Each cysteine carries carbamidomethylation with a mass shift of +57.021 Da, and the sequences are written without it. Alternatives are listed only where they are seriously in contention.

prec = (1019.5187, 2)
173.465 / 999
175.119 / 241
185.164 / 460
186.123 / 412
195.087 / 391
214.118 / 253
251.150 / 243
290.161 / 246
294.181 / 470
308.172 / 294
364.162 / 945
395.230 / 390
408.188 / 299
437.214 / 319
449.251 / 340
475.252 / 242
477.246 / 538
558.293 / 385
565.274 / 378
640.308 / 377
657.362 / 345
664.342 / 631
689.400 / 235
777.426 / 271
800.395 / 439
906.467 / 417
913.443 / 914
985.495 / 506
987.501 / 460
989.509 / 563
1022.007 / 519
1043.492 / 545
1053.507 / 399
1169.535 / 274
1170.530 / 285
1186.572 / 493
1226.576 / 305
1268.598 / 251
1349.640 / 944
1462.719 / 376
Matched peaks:
  294.181 y2
  395.230 y3
  558.293 y4
  657.362 y5
  1186.572 y10
  1349.640 y11
  1462.719 y12
  800.395 y13^2
  913.443 y15^2
  689.400 b6
  477.246 y8-H2O^2
  185.164 a2
  364.162 PEH internal
  640.308 PEHIY internal
Matches:
#1 IVPEHIYSQQADVYTFK: 0.99
Formula: C95H140N22O28; Calculated mass: 2037.0207 Da; Share of listed intensity explained: 42%; Bonds covered: 9 of 16; Residues the ladder does not order: I1-V2, P3-E4, S8-D12, F16-K17
Probably mixed in: HGLEQVIEM(ox)PLNADEQAK, 2+, precursor 1019.50. Ions: b2 195.087, b3 308.172, b4 437.214, y4 475.252, b5 565.274, b6 664.342, b7 777.426, b8 906.467, y9 985.495, b9 1053.507

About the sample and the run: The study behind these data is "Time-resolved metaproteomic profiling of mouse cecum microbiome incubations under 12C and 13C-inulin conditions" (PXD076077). Mouse cecal microbial communities were incubated anaerobically in diluted medium with inulin, either unlabeled or uniformly 13C-labeled, to trace substrate assimilation into proteins by proteomic stable isotope probing. Samples were taken over a 24-hour time course (0–24 h) with biological replicates and analysed by label-free metaproteomics. Digestion enzyme: trypsin. How were the spectra acquired? On Orbitrap Fusion, using HCD.